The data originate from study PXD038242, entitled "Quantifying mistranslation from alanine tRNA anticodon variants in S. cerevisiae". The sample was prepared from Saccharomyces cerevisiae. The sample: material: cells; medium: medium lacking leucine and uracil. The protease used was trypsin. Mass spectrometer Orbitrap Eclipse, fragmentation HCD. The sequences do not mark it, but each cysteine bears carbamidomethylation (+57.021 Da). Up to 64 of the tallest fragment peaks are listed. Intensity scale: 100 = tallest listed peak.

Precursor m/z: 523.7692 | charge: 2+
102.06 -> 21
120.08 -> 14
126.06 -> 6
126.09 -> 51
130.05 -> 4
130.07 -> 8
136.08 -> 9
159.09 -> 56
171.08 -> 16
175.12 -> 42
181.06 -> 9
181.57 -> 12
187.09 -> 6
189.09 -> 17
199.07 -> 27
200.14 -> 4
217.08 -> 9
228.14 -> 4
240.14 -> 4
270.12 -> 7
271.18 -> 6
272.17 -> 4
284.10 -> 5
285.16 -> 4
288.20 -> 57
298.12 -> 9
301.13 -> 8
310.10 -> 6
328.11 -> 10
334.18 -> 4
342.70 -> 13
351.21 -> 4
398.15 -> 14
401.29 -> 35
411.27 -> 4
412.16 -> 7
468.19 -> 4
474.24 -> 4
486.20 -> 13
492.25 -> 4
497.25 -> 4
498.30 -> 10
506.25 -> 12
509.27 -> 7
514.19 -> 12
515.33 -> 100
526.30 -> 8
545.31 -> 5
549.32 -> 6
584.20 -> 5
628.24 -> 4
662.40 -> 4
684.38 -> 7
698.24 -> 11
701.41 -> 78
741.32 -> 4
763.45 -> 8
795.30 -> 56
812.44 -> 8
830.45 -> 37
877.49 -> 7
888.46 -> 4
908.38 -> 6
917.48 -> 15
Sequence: ESEWNILR
Est. probability: 0.99
PTMs: none
Molecular formula: C46H71N13O15
Calculated mass: 1045.5193 Da
Precursor error: +4.4 ppm
Share of listed intensity explained: 61%
Cleavages seen: 7 of 7
From protein: GPI transamidase component GAA1 (GAA1, P39012)
Residues: 69-76
Organism: Saccharomyces cerevisiae
Precursor neutral mass: 1045.524 Da
Order not shown by the fragments: none
Annotation:
102.06 -> 21 <a1>
120.08 -> 14 <unknown>
126.06 -> 6 <unknown>
126.09 -> 51 <unknown>
130.05 -> 4 <unknown>
130.07 -> 8 <unknown>
136.08 -> 9 <unknown>
159.09 -> 56 <immonium W>
171.08 -> 16 <unknown>
175.12 -> 42 <y1>
181.06 -> 9 <unknown>
181.57 -> 12 <unknown>
187.09 -> 6 <unknown>
189.09 -> 17 <a2>
199.07 -> 27 <b2-H2O>
200.14 -> 4 <int(NI-CO)>
217.08 -> 9 <b2>
228.14 -> 4 <int(NI)>
240.14 -> 4 <unknown>
270.12 -> 7 <unknown>
271.18 -> 6 <y2-NH3>
272.17 -> 4 <unknown>
284.10 -> 5 <unknown>
285.16 -> 4 <unknown>
288.20 -> 57 <y2>
298.12 -> 9 <unknown>
301.13 -> 8 <int(WN)>
310.10 -> 6 <unknown>
328.11 -> 10 <b3-H2O>
334.18 -> 4 <unknown>
342.70 -> 13 <y5-NH3 2+>
351.21 -> 4 <y5 2+>
398.15 -> 14 <unknown>
401.29 -> 35 <y3>
411.27 -> 4 <unknown>
412.16 -> 7 <unknown>
468.19 -> 4 <unknown>
474.24 -> 4 <unknown>
486.20 -> 13 <unknown>
492.25 -> 4 <unknown>
497.25 -> 4 <unknown>
498.30 -> 10 <y4-NH3>
506.25 -> 12 <unknown>
509.27 -> 7 <unknown>
514.19 -> 12 <b4-H2O>
515.33 -> 100 <y4>
526.30 -> 8 <unknown>
545.31 -> 5 <unknown>
549.32 -> 6 <unknown>
584.20 -> 5 <unknown>
628.24 -> 4 <b5-H2O>
662.40 -> 4 <unknown>
684.38 -> 7 <y5-NH3>
698.24 -> 11 <unknown>
701.41 -> 78 <y5>
741.32 -> 4 <b6-H2O>
763.45 -> 8 <unknown>
795.30 -> 56 <unknown>
812.44 -> 8 <y6-H2O>
830.45 -> 37 <y6>
877.49 -> 7 <unknown>
888.46 -> 4 <unknown>
908.38 -> 6 <unknown>
917.48 -> 15 <y7>